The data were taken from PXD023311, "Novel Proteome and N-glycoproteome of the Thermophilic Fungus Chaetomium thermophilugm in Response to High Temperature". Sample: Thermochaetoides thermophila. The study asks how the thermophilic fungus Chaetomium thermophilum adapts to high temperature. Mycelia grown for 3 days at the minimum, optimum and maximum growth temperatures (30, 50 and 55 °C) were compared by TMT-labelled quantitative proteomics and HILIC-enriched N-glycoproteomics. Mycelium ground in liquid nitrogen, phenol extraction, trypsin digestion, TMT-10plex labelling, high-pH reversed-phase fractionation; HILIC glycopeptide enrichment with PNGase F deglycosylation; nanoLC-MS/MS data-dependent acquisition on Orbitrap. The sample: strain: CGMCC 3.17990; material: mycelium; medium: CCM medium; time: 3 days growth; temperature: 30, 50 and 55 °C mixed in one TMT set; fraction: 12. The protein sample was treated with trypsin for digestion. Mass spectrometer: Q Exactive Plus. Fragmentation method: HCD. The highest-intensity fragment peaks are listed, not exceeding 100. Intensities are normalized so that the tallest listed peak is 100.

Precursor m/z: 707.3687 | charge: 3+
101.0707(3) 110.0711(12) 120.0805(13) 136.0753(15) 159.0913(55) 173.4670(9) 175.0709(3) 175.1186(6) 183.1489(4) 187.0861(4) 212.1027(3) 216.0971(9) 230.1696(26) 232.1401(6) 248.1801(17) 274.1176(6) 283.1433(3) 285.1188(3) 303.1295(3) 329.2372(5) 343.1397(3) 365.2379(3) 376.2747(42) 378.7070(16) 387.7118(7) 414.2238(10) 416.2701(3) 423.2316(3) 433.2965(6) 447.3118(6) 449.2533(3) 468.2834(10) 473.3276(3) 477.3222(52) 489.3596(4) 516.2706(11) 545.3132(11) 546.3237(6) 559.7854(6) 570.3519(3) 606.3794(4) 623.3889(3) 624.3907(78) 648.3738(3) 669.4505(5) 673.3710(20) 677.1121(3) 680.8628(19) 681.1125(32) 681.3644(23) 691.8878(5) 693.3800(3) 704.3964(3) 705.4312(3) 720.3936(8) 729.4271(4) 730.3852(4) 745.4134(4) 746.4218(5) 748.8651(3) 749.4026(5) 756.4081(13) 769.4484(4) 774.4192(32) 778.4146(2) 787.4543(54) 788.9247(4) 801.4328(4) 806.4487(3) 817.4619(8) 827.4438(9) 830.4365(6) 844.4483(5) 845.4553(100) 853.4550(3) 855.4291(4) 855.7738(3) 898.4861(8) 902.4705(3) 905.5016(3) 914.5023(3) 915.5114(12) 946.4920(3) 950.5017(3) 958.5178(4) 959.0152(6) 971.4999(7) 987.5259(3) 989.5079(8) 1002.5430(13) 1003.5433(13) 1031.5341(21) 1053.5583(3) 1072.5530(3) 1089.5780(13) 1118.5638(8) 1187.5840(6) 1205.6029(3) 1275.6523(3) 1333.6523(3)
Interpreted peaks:
mz,ion
101.0707,imm Q
120.0805,imm F
136.0753,imm Y
159.0913,imm W
175.0709,internal-SS
216.0971,internal-SQ
230.1696,tag ion
274.1176,internal-WS
285.1188,internal-SSQ-H2O
303.1295,internal-SSQ
329.2372,b1
376.2747,y1
416.2701,b2
449.2533,y5-H2O(2+)
477.3222,y2
545.3132,b3
606.3794,y3-H2O
624.3907,y3
673.3710,b4
746.4218,a5
756.4081,b5-H2O
769.4484,y4-H2O
774.4192,b5
787.4543,y4
817.4619,a6
827.4438,b6-H2O
845.4553,b6
898.4861,y5-NH3
915.5114,y5
1002.5430,y6
1003.5433,a7
1031.5341,b7
1072.5530,y7-NH3
1089.5780,y7
1118.5638,b8
1187.5840,b9-H2O
1205.6029,b9
1275.6523,y8
1333.6523,b10
Likeliest peptide: [TMT6plex]-VSEQTAWSSQYFTK[TMT6plex] - 99%
Modifications: a TMT 6/10/11-plex tag on the N-terminus and a TMT 6/10/11-plex tag on K14 | Error: -7.0 ppm | Bonds covered: 13 of 13 | From protein: aldehyde dehydrogenase (NAD(+)) (CTHT_0012800, G0S195) | Neutral mass: 2119.084 Da